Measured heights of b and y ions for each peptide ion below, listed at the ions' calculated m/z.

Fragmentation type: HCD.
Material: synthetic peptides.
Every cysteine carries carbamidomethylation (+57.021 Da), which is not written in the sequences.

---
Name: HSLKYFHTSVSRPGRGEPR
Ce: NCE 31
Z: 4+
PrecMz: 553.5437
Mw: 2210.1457
mz: [873.445, 791.914, 776.409, 718.379, 692.036, 663.026, 649.850, 647.334, 625.331, 599.326, 582.633, 555.810, 528.278, 507.761, 479.255, 466.277, 458.236, 457.238, 433.569, 338.182, 272.172, 225.098, 175.119]
relInt: [0.07, 0.07, 0.04, 0.11, 0.74, 0.48, 0.37, 0.56, 0.30, 0.22, 0.26, 0.04, 0.07, 0.07, 0.15, 0.04, 0.04, 0.15, 0.04, 0.15, 1.00, 0.48, 0.11]
ion: ["y15++", "y14++", "b6+", "y13++", "y18+++", "y17+++", "y12++", "b17+++", "y16+++", "y11++", "y15+++", "y10++", "y14+++", "b8++", "y13+++", "b4+", "y4+", "b7++", "y12+++", "b3+", "y2+", "b2+", "y1+"]

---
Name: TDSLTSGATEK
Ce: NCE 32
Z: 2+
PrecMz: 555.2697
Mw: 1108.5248
mz: [1008.484, 893.457, 806.425, 693.341, 592.294, 518.246, 505.262, 448.240, 417.198, 377.203, 304.114, 276.155, 217.082, 147.113]
relInt: [0.08, 0.62, 0.22, 1.00, 0.44, 0.02, 0.20, 0.04, 0.03, 0.15, 0.36, 0.06, 0.73, 0.09]
ion: ["y10+", "y9+", "y8+", "y7+", "y6+", "b5+", "y5+", "y4+", "b4+", "y3+", "b3+", "y2+", "b2+", "y1+"]

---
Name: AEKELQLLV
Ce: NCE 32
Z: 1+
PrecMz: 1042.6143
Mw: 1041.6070
mz: [925.535, 842.535, 812.451, 699.367, 571.309, 472.313, 458.225, 329.182, 231.170, 201.087]
relInt: [0.69, 0.13, 1.00, 0.70, 0.95, 0.06, 0.95, 0.31, 0.04, 0.11]
ion: ["b8+", "y7+", "b7+", "b6+", "b5+", "y4+", "b4+", "b3+", "y2+", "b2+"]

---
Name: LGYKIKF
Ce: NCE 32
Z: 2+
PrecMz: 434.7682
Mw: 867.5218
mz: [755.445, 698.424, 575.355, 535.360, 462.271, 407.265, 378.226, 349.715, 334.176, 294.181, 171.113, 166.086]
relInt: [0.78, 0.21, 0.24, 0.29, 1.00, 0.24, 0.23, 0.10, 0.07, 0.43, 0.18, 0.57]
ion: ["y6+", "y5+", "b5+", "y4+", "b4+", "y3+", "y6++", "y5++", "b3+", "y2+", "b2+", "y1+"]

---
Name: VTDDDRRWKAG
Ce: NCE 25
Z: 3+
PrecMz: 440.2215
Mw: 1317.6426
mz: [610.294, 586.794, 559.771, 546.204, 502.257, 444.744, 387.230, 201.123]
relInt: [1.00, 0.02, 0.29, 0.01, 0.04, 0.07, 0.09, 0.03]
ion: ["y10++", "b9++", "y9++", "b5+", "y8++", "y7++", "y6++", "b2+"]